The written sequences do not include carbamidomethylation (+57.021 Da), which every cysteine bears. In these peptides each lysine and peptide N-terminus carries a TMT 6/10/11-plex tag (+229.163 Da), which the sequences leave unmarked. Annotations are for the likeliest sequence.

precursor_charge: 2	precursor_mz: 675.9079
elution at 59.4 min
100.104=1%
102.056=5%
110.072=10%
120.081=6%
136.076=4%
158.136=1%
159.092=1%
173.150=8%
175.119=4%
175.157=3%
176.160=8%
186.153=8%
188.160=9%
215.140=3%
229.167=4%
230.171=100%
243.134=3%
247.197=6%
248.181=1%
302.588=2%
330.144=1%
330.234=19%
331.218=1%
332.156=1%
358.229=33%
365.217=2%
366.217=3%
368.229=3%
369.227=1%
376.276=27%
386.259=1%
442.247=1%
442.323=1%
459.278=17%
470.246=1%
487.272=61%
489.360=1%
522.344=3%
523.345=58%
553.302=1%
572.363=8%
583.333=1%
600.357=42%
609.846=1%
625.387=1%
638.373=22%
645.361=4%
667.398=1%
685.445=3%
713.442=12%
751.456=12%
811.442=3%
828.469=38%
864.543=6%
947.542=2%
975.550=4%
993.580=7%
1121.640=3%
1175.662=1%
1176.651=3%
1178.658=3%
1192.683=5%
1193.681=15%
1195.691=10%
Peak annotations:
- 376.276: y_1
- 523.345: y_2
- 638.373: y_3
- 751.456: y_4
- 864.543: y_5
- 993.580: y_6
- 358.229: b_1
- 487.272: b_2
- 600.357: b_3
- 713.442: b_4
- 828.469: b_5
- 470.246: b_2-NH3
- 583.333: b_3-NH3
- 811.442: b_5-NH3
- 330.234: a_1
- 459.278: a_2
- 572.363: a_3
- 685.445: a_4
- 667.398: prec-NH3 2+
- 215.140: int. EL-CO
- 243.134: int. EL
- 102.056: Imm-E
- 120.081: Imm-F
- 230.171: whole tag
Putative peptide: QELLDFK (0.70) / QELIDFK (0.30)
Observed mass: 1349.801 Da

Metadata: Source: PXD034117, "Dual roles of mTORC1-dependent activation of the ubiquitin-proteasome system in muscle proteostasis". Sampled organism(s): Mus musculus. Sample details: material: skeletal muscle. Enzyme: trypsin. Spectrometer: Q Exactive HF.